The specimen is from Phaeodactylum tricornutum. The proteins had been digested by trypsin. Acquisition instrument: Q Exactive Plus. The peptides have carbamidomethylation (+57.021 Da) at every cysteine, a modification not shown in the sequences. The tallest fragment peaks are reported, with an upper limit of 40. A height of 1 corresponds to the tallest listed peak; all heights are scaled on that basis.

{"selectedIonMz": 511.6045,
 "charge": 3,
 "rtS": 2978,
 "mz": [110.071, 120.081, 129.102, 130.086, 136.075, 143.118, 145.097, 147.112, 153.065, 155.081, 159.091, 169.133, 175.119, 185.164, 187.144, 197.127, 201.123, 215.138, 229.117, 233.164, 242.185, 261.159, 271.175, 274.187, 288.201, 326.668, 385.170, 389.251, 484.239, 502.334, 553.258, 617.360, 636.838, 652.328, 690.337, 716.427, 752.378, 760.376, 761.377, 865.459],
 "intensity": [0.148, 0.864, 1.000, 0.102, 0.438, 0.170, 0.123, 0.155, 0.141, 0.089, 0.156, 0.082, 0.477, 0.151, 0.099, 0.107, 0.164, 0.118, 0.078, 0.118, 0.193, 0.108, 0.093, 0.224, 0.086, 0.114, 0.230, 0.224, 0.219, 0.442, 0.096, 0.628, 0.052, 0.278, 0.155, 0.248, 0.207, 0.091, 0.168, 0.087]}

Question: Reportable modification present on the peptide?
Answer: Yes, the peptide bears oxidation on M8.

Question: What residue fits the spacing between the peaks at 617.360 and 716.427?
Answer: Spacing 99.067 -> valine (V), residue mass 99.068.

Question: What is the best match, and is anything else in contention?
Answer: VPTADVSM(ox)VDLTIR, 0.99

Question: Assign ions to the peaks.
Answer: 175.12 y1; 288.20 y2; 389.25 y3; 502.33 y4; 617.36 y5; 716.43 y6; 197.13 b2; 484.24 b5; 271.18 y2-NH3; 652.33 b7-H2O; 169.13 a2; 385.17 internal-PTAD

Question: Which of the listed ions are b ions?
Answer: b2 and b5.

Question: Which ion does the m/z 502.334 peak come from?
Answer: At m/z 502.334 the ion is y4, which denotes the last 4 residues (LTIR), charge 1+.

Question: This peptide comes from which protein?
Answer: Glyceraldehyde-3-phosphate dehydrogenase (GapC2, Q9M7R3), residues 235 to 248.